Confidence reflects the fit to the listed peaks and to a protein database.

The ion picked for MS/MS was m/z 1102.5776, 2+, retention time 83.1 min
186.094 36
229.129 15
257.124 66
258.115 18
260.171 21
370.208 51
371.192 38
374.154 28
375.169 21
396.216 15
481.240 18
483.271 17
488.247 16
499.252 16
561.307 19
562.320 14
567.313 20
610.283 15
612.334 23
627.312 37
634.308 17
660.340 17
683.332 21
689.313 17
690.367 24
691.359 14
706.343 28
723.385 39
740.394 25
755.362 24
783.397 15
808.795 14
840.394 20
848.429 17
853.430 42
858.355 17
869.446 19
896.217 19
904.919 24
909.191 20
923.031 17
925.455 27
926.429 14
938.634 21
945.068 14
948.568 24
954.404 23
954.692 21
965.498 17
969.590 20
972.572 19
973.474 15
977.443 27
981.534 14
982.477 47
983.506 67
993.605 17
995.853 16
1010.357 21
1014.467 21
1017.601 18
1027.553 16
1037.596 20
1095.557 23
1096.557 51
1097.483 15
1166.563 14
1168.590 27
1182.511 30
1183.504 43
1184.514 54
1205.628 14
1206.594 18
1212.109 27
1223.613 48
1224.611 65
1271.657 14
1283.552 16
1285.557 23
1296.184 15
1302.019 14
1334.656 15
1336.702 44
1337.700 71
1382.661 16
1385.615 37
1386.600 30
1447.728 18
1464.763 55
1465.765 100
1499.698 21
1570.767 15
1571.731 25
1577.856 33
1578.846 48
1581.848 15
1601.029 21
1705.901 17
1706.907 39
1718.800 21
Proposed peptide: NAALEQLQLQLEYETAELK, probability 0.99
Explained intensity: 33%; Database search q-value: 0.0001; Protein: Uncharacterized protein (TGME49_308860, A0A125YYN9); Residues: 305-323; Observed mass: 2203.141 Da; Stretches of unproven order: N1-A3, E14-K19
Peak annotations: 229.129 is a3, 257.124 is b3, 370.208 is b4, 371.192 is internal LEQ, 481.240 is b5-H2O, 499.252 is b5, 610.283 is b6-NH3, 627.312 is b6, 660.340 is y11-NH3^2, 690.367 is y6, 740.394 is b7, 853.430 is y7, 981.534 is b9, 982.477 is y8, 1095.557 is y9, 1206.594 is y10-NH3, 1223.613 is y10, 1224.611 is y10 isotope, 1336.702 is y11, 1337.700 is y11 isotope, 1447.728 is y12-NH3, 1464.763 is y12, 1577.856 is y13, 1578.846 is y13 isotope, 1705.901 is y14

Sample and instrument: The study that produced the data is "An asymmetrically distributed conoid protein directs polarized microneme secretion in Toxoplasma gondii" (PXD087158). This one is from Toxoplasma gondii ME49. Recorded for this sample: extract: streptavidin enrichment of biotinylated proteins, in-gel tryptic digest. Protein cleavage by trypsin.